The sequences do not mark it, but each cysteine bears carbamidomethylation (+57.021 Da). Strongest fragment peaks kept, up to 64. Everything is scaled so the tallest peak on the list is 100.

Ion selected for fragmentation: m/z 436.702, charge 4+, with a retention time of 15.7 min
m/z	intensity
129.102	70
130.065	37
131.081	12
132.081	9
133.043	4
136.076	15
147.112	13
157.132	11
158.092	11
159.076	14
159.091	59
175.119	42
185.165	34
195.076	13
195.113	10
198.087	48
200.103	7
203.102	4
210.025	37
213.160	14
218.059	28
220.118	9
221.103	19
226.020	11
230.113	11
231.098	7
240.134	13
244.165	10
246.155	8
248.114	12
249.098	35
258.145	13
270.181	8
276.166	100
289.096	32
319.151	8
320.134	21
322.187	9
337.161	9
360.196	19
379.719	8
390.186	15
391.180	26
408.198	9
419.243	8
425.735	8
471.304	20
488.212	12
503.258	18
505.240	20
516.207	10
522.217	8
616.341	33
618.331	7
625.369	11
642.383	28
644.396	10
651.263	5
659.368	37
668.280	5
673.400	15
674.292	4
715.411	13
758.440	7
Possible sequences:
1) QHAAMEKEQWNDTR, probability 90%
Modified residues: none; Molecular formula: C72H110N24O25S; Monoisotopic mass: 1742.7795 Da; Bond coverage: 6 of 13; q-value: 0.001; Neutral mass: 1742.779 Da; Residues whose order the peaks leave open: Q1-A3, M5-E6, K7-W10, N11-D12
Annotation: [(276.166, "y2"), (159.091, "immonium W"), (175.119, "y1"), (249.098, "b2-17"), (320.134, "b3-17"), (505.240, "y4"), (390.186, "b4-18"), (248.114, "b2-18"), (488.212, "y4-17"), (158.092, "y1-17"), (408.198, "b4"), (337.161, "b3"), (319.151, "b3-18"), (522.217, "b5-17"), (668.280, "b6"), (674.292, "y5-17")]

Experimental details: Protease for the digest: trypsin. Peptides were fragmented with HCD.